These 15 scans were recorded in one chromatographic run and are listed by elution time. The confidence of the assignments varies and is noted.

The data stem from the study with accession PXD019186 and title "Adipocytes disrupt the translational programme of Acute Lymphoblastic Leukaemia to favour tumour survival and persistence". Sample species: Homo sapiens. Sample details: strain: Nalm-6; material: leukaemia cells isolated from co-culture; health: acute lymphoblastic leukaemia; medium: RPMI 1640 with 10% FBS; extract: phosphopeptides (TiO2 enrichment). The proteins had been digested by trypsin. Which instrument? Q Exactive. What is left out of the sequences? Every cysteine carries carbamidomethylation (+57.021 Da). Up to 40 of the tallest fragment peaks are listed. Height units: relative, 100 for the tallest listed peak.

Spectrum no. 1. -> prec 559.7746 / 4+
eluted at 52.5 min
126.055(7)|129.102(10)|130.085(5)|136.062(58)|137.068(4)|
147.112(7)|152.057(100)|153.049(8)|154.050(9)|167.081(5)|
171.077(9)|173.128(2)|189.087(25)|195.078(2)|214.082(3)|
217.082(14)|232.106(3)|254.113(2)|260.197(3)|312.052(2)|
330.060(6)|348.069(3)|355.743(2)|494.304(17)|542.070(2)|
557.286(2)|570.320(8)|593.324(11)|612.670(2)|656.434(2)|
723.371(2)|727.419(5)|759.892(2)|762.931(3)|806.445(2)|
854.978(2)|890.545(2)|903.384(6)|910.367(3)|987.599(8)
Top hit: SESGS[Phospho]PSAGGHSKPPHSPLVLK [favoured, 70%] / SES[Phospho]GSPSAGGHSKPPHSPLVLK [outside chance, 15%]
Positional isomers that this scan does not fully resolve.
Peaks accounted for, assuming the first: 147.112 (y1 +K), 260.197 (y2 +L), 656.434 (y6), 890.545 (y8 +PH), 987.599 (y9 +P), 494.304 (y9++), 727.419 (y14++), 762.931 (y15++ +A), 806.445 (y16++ +S), 854.978 (y17++ +P), 570.320 (y17+++), 217.082 (b2 +SE), 129.102 (y1-H2O), 130.085 (y1-NH3), 189.087 (a2)

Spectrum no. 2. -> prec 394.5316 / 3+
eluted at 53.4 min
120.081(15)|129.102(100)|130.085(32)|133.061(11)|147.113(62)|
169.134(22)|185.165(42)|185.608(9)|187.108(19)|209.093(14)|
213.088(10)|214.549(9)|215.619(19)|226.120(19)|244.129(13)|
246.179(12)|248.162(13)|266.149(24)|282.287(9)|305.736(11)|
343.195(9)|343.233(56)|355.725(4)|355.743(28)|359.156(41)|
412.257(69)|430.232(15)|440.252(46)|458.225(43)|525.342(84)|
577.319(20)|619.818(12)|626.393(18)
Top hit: DKDVTLS[Phospho]PVK [secure, 98%]
Peaks accounted for: 147.113 (y1 +K), 246.179 (y2 +V), 343.233 (y3 +P), 244.129 (b2 +DK), 359.156 (b3 +D), 458.225 (b4 +V), 129.102 (y1-H2O), 130.085 (y1-NH3), 412.257 (y4-H3PO4), 525.342 (y5-H3PO4), 626.393 (y6-H3PO4), 226.120 (b2-H2O), 430.232 (a4), 343.195 (internal-KDV)

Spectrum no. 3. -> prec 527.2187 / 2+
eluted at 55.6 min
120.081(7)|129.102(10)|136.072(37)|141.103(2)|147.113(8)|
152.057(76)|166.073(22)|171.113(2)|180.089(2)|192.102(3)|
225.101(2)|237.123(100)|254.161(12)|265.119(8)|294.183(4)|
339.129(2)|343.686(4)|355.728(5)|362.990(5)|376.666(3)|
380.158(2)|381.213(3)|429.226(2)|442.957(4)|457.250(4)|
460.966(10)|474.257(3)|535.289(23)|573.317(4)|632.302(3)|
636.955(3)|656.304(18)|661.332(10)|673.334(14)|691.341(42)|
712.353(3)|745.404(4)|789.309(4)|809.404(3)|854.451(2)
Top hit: TYSS[Phospho]PGSFK [favoured, 65%] / TYS[Phospho]SPGSFK [outside chance, 35%]
Positional isomers that this scan does not fully resolve.
Peaks accounted for, assuming the first: 147.113 (y1 +K), 294.183 (y2 +F), 381.213 (y3 +S), 535.289 (y5 +PG), 265.119 (b2 +TY), 129.102 (y1-H2O), 691.341 (y7-H3PO4), 237.123 (a2), 120.081 (Imm-F)

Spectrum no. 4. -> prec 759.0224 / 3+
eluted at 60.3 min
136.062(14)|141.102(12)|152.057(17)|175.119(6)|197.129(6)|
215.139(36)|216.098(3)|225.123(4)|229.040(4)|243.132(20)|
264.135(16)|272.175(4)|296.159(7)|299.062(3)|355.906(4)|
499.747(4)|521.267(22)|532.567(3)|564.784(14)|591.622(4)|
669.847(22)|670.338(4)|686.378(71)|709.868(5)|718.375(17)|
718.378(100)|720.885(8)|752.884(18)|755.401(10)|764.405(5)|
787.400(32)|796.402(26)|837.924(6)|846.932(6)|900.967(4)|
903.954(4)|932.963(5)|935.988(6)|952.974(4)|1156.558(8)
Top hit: ELAGNTSS[Phospho]PPLSPGRPSPM[Oxidation]QR [secure, 98%]
Peaks accounted for: 175.119 (y1 +R), 521.267 (y9++), 564.784 (y10++ +S), 669.847 (y12++ +PL), 718.378 (y13++ +P), 243.132 (b2 +EL), 686.378 (y13-CH4SO++), 709.868 (y13-NH3++), 752.884 (y14-H3PO4++), 796.402 (y15-H3PO4++), 846.932 (y16-H3PO4++), 903.954 (y17-H3PO4++), 225.123 (b2-H2O), 296.159 (b3-H2O), 215.139 (a2), 216.098 (internal-NT)

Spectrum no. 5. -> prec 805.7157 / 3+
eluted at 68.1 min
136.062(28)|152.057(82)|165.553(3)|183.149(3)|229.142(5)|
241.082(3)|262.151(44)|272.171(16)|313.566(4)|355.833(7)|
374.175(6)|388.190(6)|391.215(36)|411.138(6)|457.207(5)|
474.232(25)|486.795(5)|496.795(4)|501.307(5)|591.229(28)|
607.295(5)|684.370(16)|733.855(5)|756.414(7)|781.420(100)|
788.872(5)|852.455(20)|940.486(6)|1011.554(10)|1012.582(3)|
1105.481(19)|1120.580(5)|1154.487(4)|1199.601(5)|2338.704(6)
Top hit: SRS[Phospho]PTPPSSAGLGSNSAPPIPDSR [favoured, 65%] / S[Phospho]RSPTPPSSAGLGSNSAPPIPDSR [outside chance, 20%]
Positional isomers that this scan does not fully resolve.
Peaks accounted for, assuming the first: 262.151 (y2 +SR), 474.232 (y4 +PD), 684.370 (y6 +PI), 781.420 (y7 +P), 391.215 (y7++), 852.455 (y8 +A), 411.138 (b3 +SRS[Phospho]), 1105.481 (b11), 457.207 (y4-NH3), 591.229 (b5-H2O), 1120.580 (b12-H3PO4)

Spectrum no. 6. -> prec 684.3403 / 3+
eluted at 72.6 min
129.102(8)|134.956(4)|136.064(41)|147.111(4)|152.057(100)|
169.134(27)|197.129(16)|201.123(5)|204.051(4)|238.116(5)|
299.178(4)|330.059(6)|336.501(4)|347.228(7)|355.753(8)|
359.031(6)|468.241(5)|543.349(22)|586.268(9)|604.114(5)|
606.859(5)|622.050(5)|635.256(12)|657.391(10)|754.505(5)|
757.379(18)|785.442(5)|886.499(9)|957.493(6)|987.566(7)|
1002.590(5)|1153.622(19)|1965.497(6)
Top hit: ASPVTTS[Phospho]PTAATTQNPVLSK [uncertain, 40%] / AS[Phospho]PVTTSPTAATTQNPVLSK [outside chance, 30%] / ASPVTTSPT[Phospho]AATTQNPVLSK [outside chance, 5%] / ASPVTT[Phospho]SPTAATTQNPVLSK [outside chance, 5%]
Positional isomers that this scan does not fully resolve.
Peaks accounted for, assuming the first: 147.111 (y1 +K), 347.228 (y3 +LS), 543.349 (y5 +PV), 657.391 (y6 +N), 785.442 (y7 +Q), 886.499 (y8 +T), 129.102 (y1-H2O), 238.116 (b3-H2O)

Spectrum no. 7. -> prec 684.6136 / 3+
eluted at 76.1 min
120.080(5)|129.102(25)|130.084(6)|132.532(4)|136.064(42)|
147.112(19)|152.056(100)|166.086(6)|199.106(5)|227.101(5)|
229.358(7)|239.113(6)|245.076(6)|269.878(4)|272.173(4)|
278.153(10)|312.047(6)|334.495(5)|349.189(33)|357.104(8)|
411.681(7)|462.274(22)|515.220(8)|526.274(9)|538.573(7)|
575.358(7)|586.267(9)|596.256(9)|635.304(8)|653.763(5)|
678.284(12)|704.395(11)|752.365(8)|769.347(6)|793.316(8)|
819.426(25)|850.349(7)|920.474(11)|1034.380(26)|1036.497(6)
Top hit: NDREYDS[Phospho]GDTDEIIAMK [secure, 99%]
Peaks accounted for: 147.112 (y1 +K), 278.153 (y2 +M), 349.189 (y3 +A), 462.274 (y4 +I), 575.358 (y5 +I), 704.395 (y6 +E), 819.426 (y7 +D), 920.474 (y8 +T), 515.220 (b4), 678.284 (b5 +Y), 793.316 (b6 +D), 129.102 (y1-H2O), 130.084 (y1-NH3), 1034.380 (b9-H3PO4)

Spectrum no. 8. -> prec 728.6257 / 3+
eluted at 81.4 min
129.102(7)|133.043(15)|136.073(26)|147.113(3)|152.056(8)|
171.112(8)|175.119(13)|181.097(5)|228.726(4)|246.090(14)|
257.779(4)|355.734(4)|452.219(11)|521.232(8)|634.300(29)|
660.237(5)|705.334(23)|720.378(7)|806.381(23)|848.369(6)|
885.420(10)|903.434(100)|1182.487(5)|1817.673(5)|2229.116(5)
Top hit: TASDTDS[Phospho]SYCIPTAGMSPSR [outside chance, 20%] / TAS[Phospho]DTDSSYCIPTAGMSPSR [outside chance, 15%] / TASDTDSSY[Phospho]CIPTAGMSPSR [outside chance, 15%] / T[Phospho]ASDTDSSYCIPTAGMSPSR [outside chance, 15%]
Positional isomers that this scan does not fully resolve.
Peaks accounted for, assuming the first: 175.119 (y1 +R), 634.300 (y6), 705.334 (y7 +A), 806.381 (y8 +T), 903.434 (y9 +P), 452.219 (y9++), 885.420 (y9-H2O), 133.043 (Imm-C(cam)), 136.073 (Imm-Y)

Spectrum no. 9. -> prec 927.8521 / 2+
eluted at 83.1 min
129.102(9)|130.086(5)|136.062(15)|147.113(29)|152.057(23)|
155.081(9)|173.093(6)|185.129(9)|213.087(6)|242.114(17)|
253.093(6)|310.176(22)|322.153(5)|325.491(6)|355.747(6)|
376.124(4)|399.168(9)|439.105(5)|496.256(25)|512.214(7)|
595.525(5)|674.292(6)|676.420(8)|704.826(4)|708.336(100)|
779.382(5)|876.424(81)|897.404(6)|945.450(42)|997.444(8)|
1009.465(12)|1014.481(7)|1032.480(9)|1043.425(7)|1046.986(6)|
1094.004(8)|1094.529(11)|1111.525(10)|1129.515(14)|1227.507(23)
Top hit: ATS[Phospho]SSNPSS[Phospho]PAPDWYK [uncertain, 40%] / ATSSS[Phospho]NPSS[Phospho]PAPDWYK [outside chance, 30%] / ATSS[Phospho]SNPSS[Phospho]PAPDWYK [outside chance, 25%]
Positional isomers that this scan does not fully resolve.
Peaks accounted for, assuming the first: 147.113 (y1 +K), 310.176 (y2 +Y), 496.256 (y3 +W), 708.336 (y5 +PD), 876.424 (y7 +PA), 1043.425 (y8 +S[Phospho]), 1227.507 (y10 +PS), 173.093 (b2 +AT), 129.102 (y1-H2O), 130.086 (y1-NH3), 945.450 (y8-H3PO4), 1032.480 (y9-H3PO4), 155.081 (b2-H2O), 242.114 (b3-H3PO4), 213.087 (internal-PD), 399.168 (internal-PDW)

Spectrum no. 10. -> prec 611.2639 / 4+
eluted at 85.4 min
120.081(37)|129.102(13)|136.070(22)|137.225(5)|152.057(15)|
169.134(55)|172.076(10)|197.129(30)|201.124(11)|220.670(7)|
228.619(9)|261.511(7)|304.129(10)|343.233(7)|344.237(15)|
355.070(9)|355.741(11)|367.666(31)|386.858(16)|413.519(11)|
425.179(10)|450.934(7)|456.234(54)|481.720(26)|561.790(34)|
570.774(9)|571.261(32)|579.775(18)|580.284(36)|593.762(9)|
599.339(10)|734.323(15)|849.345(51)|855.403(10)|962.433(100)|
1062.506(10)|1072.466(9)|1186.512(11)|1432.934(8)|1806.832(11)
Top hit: DS[Phospho]FDDRGPSLNPVLDYDHGSR [uncertain, 60%] / DSFDDRGPS[Phospho]LNPVLDYDHGSR [outside chance, 25%]
Positional isomers that this scan does not fully resolve.
Peaks accounted for, assuming the first: 456.234 (y4), 228.619 (y4++), 571.261 (y5 +D), 734.323 (y6 +Y), 367.666 (y6++), 849.345 (y7 +D), 425.179 (y7++), 962.433 (y8 +L), 481.720 (y8++), 579.775 (y10++ +PV), 386.858 (y10+++), 570.774 (y10-H2O++), 1072.466 (b10-H3PO4), 1186.512 (b11-H3PO4), 593.762 (b11-H3PO4++), 169.134 (internal-PV-CO), 197.129 (internal-PV), 201.124 (internal-SL), 120.081 (Imm-F)

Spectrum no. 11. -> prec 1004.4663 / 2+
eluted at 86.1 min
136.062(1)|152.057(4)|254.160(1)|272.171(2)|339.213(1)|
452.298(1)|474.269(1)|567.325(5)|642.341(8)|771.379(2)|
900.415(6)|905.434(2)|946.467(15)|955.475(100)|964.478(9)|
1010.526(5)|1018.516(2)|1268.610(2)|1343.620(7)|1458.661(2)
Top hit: RLS[Phospho]LDASAVDEEPCLPR [probable, 90%]
Peaks accounted for: 272.171 (y2 +PR), 642.341 (y5 +PCL), 771.379 (y6 +E), 900.415 (y7 +E), 1343.620 (y12), 1458.661 (y13 +D), 254.160 (y2-H2O), 339.213 (b3-H3PO4), 452.298 (b4-H3PO4), 567.325 (b5-H3PO4), 1010.526 (b10-H3PO4), 1268.610 (b12-H3PO4), 955.475 (parent-H3PO4++)

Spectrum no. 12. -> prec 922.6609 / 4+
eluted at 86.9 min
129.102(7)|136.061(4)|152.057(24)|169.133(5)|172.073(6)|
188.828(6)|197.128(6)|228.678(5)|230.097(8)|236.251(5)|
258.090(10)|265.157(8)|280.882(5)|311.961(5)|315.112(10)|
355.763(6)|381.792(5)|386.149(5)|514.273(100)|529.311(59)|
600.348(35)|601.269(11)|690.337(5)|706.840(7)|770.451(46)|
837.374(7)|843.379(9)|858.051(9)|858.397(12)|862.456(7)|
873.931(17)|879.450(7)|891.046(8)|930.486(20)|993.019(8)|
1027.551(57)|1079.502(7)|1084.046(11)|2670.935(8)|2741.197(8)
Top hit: ENS[Phospho]GPVENGVSDQEGEEQAREPELPCGLAPAVSR [uncertain, 40%] / ENSGPVENGVS[Phospho]DQEGEEQAREPELPCGLAPAVSR [outside chance, 20%]
Positional isomers that this scan does not fully resolve.
Peaks accounted for, assuming the first: 529.311 (y5), 265.157 (y5++), 600.348 (y6 +A), 770.451 (y8 +GL), 930.486 (y9 +C), 514.273 (y10++ +P), 169.133 (internal-PV-CO), 172.073 (internal-NG), 197.128 (internal-PV), 230.097 (internal-PC-CO), 258.090 (internal-PC), 315.112 (internal-PCG)

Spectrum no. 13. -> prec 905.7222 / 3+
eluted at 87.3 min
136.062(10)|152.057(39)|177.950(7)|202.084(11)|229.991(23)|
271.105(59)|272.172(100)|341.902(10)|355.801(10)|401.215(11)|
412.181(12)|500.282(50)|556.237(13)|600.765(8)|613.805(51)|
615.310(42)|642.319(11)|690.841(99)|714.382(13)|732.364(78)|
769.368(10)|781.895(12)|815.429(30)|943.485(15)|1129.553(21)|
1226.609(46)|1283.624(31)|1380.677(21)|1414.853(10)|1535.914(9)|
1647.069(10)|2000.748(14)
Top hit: SNS[Phospho]IDGSNVTVT[Phospho]PGPGEQTVDVEPR [uncertain, 55%] / S[Phospho]NSIDGSNVTVT[Phospho]PGPGEQTVDVEPR [outside chance, 20%] / SNSIDGS[Phospho]NVTVT[Phospho]PGPGEQTVDVEPR [outside chance, 15%] / SNSIDGSNVT[Phospho]VT[Phospho]PGPGEQTVDVEPR [outside chance, 5%]
Positional isomers that this scan does not fully resolve.
Peaks accounted for, assuming the first: 272.172 (y2 +PR), 401.215 (y3 +E), 500.282 (y4 +V), 615.310 (y5 +D), 714.382 (y6 +V), 815.429 (y7 +T), 943.485 (y8 +Q), 1129.553 (y10 +GE), 1226.609 (y11 +P), 613.805 (y11++), 1283.624 (y12 +G), 642.319 (y12++), 1380.677 (y13 +P), 690.841 (y13++), 202.084 (b2 +SN), 732.364 (y14-H3PO4++), 781.895 (y15-H3PO4++), 271.105 (b3-H3PO4), 556.237 (b6-H3PO4), 412.181 (internal-PGEQ)

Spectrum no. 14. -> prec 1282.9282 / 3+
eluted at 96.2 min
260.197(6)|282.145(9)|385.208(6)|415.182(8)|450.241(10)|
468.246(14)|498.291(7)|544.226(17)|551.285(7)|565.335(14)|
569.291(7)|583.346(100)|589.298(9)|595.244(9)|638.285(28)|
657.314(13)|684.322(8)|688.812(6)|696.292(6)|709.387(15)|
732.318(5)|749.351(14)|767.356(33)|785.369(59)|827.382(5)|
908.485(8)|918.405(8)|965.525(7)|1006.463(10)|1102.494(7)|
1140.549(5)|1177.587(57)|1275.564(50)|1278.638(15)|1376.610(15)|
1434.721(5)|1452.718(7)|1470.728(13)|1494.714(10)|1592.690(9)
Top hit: TDTPPSSVPTSVISTPSTEEIQSETPGDAQGS[Phospho]PPELK [probable, 90%]
Peaks accounted for: 260.197 (y2 +LK), 583.346 (y5 +PPE), 1006.463 (y9), 1275.564 (y12 +PGD), 638.285 (y12++), 1376.610 (y13 +T), 688.812 (y13++), 1592.690 (y15 +SE), 415.182 (b4), 785.369 (b8), 1470.728 (b15), 565.335 (y5-H2O), 709.387 (y7-H3PO4), 918.405 (y8-NH3), 908.485 (y9-H3PO4), 1177.587 (y12-H3PO4), 589.298 (y12-H3PO4++), 1278.638 (y13-H3PO4), 1494.714 (y15-H3PO4), 767.356 (b8-H2O), 1452.718 (b15-H2O), 282.145 (internal-PPS), 385.208 (internal-SVPT), 468.246 (internal-PPSSV), 498.291 (internal-PTSVI), 544.226 (internal-PSTEE), 569.291 (internal-PSSVPT), 657.314 (internal-PSTEEI)

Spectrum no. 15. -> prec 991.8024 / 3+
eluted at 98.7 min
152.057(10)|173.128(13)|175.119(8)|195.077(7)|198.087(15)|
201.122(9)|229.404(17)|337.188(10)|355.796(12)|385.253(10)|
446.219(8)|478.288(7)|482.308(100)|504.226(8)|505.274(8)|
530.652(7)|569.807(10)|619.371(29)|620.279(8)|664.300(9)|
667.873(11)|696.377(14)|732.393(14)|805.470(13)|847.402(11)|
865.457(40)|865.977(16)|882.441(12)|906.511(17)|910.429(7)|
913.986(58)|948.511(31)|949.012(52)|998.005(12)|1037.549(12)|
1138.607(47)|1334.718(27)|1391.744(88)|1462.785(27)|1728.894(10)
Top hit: TVQS[Phospho]PNSSVPS[Phospho]PGLAGPVTMTSVHPPIR [favoured, 75%] / TVQSPNSS[Phospho]VPS[Phospho]PGLAGPVTMTSVHPPIR [outside chance, 5%] / TVQSPNS[Phospho]SVPS[Phospho]PGLAGPVTMTSVHPPIR [outside chance, 5%]
Positional isomers that this scan does not fully resolve.
Peaks accounted for, assuming the first: 175.119 (y1 +R), 385.253 (y3 +PI), 482.308 (y4 +P), 619.371 (y5 +H), 805.470 (y7 +SV), 906.511 (y8 +T), 1037.549 (y9 +M), 1138.607 (y10 +T), 569.807 (y10++), 1334.718 (y12 +PV), 667.873 (y12++), 1391.744 (y13 +G), 696.377 (y13++), 1462.785 (y14 +A), 201.122 (b2 +TV), 948.511 (y19-H3PO4++), 882.441 (b9-H3PO4), 173.128 (a2), 949.012 (y19-H3PO4++ isotope)